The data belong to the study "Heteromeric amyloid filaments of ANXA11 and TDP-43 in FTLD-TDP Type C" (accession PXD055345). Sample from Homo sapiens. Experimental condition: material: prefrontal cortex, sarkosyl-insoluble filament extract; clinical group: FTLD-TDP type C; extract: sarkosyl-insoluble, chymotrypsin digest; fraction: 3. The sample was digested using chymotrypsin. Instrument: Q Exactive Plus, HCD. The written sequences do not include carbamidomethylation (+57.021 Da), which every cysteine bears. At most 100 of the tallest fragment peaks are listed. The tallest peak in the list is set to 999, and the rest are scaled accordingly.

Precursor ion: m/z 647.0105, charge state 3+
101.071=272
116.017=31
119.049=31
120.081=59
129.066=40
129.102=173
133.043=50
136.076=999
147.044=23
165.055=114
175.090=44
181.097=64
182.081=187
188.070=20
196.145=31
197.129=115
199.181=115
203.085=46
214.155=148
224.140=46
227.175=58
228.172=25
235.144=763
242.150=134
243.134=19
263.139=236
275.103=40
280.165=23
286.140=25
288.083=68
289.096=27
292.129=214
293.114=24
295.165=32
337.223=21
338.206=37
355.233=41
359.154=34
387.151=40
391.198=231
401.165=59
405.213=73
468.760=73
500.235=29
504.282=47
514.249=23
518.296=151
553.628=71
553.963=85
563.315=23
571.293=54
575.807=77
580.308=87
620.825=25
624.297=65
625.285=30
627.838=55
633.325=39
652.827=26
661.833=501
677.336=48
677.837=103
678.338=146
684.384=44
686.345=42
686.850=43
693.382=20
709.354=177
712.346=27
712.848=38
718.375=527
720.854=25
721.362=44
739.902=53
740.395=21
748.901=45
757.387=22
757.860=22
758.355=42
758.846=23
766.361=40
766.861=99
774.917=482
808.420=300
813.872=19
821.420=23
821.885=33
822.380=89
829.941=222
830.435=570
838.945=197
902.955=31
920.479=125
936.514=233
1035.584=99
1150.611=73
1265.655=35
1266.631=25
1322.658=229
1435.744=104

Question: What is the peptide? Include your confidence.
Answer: VYQLIGDDVKVERIEY
Estimated confidence: near certain
Not ruled out: n/a

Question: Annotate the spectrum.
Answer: immonium Q 101.07 | immonium Y 136.08 | y1 182.08 | int(LI-CO) 199.18 | int(QL-CO) 214.16 | int(LI) 227.18 | int(VK) 228.17 | a2 235.14 | int(QL) 242.15 | int(IE) 243.13 | b2 263.14 | int(IGD) 286.14 | int(GDD) 288.08 | int(YQ) 292.13 | y2-H2O 293.11 | int(QLI) 355.23 | int(GDDV) 387.15 | b3 391.20 | int(IGDD) 401.17 | int(YQL) 405.21 | y7++ 468.76 | b4 504.28 | y8++ 518.30 | y9++ 575.81 | y4 580.31 | y10++ 633.33 | y11-H2O++ 652.83 | y11++ 661.83 | y5 709.35 | y12++ 718.38 | y13++ 774.92 | y6 808.42 | y14-H2O++ 829.94 | y14-NH3++ 830.44 | y14++ 838.95 | y15++ 920.48 | y7 936.51 | y8 1035.58 | y9 1150.61 | y11 1322.66 | y12 1435.74

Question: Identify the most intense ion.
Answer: The ion immonium Y gives the peak at m/z 136.076; it corresponds to the immonium ion of tyrosine.

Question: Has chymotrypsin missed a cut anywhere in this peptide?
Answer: The peptide has 2, after Y2 and L4.

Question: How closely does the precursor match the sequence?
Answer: m/z (calc) = 647.0106; error = -0.1 ppm.

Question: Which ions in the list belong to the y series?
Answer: y1, y4, y5, y6, y7, y8, y9, y10, y11, y12, y13, y14 and y15.